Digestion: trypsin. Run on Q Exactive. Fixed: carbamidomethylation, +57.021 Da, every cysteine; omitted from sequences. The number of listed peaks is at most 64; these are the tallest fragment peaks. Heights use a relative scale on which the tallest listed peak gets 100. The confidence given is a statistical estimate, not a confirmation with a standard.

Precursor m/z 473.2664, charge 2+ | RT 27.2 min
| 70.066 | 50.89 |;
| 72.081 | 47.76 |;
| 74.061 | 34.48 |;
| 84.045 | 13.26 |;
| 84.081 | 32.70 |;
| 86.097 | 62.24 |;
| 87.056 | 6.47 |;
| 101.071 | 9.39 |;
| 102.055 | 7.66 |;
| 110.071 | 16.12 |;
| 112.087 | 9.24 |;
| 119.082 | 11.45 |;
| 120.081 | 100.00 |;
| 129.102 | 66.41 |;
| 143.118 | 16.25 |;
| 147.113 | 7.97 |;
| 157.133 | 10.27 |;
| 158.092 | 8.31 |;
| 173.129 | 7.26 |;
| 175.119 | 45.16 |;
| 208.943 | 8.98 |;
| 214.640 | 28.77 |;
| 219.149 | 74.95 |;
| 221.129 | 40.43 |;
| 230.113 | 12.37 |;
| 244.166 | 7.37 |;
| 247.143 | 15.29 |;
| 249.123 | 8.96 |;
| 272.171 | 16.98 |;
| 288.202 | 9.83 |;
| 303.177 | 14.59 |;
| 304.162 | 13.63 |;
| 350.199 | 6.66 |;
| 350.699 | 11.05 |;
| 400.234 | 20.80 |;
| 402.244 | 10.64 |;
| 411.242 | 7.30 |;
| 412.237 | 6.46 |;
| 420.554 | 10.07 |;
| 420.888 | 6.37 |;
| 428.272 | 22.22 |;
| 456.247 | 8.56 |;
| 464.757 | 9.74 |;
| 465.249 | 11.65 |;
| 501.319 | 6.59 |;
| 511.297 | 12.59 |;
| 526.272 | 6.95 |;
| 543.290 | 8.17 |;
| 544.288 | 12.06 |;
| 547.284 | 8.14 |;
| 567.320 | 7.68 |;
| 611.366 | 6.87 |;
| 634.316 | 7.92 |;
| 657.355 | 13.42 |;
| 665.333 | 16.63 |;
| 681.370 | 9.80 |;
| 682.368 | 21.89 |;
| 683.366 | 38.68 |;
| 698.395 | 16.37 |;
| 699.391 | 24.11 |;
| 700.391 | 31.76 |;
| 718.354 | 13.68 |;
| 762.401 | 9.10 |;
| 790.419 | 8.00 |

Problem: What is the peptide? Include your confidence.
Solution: FVGVDRPR
Match probability: 0.99
Alternatives: none

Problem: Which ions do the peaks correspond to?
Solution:
ion	m/z
Imm-P	70.066
Imm-V	72.081
Imm-R-NH3	112.087
Imm-F	120.081
y1-NH3	158.092
y1	175.119
a2	219.149
b2	247.143
y2	272.171
b3	304.162
y6^2+	350.199
y3-NH3	411.242
y3	428.272
precursor-NH3^2+	464.757
y4-NH3	526.272
y4	543.290
y6-H2O	681.370
y6-NH3	682.368
y6	699.391

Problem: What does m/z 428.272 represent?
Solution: What appears at m/z 428.272 is y3, namely the last 3 residues (RPR), charge 1+.

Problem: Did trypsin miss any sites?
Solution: The peptide contains none.

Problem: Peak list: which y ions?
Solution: y1, y2, y3, y4 and y6.

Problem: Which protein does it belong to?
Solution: DUF3710 domain-containing protein (RAM_13250, A0A9R0NV49), residues 152 to 159.